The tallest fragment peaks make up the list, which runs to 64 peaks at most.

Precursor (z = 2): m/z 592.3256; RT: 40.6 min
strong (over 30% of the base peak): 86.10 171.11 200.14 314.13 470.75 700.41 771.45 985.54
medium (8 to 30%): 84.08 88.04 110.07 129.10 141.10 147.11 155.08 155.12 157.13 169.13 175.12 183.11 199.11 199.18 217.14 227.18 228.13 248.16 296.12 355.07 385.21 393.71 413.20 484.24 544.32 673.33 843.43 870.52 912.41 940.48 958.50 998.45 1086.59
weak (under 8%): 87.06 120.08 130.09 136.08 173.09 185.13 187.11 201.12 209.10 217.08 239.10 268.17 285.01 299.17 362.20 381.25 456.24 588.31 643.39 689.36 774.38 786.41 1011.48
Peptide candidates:
  PTDVAGVNAALR	near certain, 99%
Formula: C50H86N16O17
Share of listed intensity explained: 54%
Backbone bonds with an ion: 8 of 11
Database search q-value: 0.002
Species: Paracoccus denitrificans
Neutral mass: 1182.637 Da
Assignments: 175.12 y1, 544.32 y5, 643.39 y6, 700.41 y7, 771.45 y8, 870.52 y9, 985.54 y10, 1086.59 y11, 199.11 b2, 314.13 b3, 413.20 b4, 484.24 b5, 296.12 b3-H2O, 171.11 a2, 385.21 a4, 456.24 a5, 157.13 AL-CO internal, 185.13 AL internal, 217.08 TD internal, 228.13 VAG internal, 86.10 immonium L/I, 87.06 immonium N, 88.04 immonium D

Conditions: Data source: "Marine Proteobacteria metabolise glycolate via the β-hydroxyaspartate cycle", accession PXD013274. The biological source of the sample is Paracoccus denitrificans PD1222. Sample details: strain: PD1222; material: cells; time: mid-exponential phase; extract: SDS lysate, tryptic peptides (SP3). The proteins had been digested by trypsin. Note that the instrument was Q Exactive.